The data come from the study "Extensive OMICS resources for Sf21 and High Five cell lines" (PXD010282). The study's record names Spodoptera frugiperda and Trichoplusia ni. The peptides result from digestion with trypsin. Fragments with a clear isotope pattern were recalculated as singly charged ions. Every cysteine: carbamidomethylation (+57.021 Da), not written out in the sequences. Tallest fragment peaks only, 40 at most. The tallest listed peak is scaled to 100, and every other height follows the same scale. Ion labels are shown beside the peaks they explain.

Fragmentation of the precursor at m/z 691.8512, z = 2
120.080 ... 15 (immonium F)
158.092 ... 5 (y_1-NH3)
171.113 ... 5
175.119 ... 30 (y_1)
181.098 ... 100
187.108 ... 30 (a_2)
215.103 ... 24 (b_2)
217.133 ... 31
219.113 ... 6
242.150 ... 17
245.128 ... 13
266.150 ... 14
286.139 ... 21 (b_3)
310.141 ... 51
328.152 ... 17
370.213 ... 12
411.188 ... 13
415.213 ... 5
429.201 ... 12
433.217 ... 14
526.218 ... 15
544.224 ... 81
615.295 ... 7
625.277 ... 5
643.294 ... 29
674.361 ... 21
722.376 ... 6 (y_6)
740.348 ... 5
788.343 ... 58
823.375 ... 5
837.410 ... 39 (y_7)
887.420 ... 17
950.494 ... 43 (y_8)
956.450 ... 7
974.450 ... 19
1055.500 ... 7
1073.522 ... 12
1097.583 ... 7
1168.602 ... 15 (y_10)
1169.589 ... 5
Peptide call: DVAFLDAYALER
Confidence: 99%
Molecular formula: C63H95N15O20; Theoretical neutral mass: 1381.6878 Da; Mass error: +0.0 ppm; Intensity explained: 27%; Order not fixed by the main ion series: D1-V2, A7-E11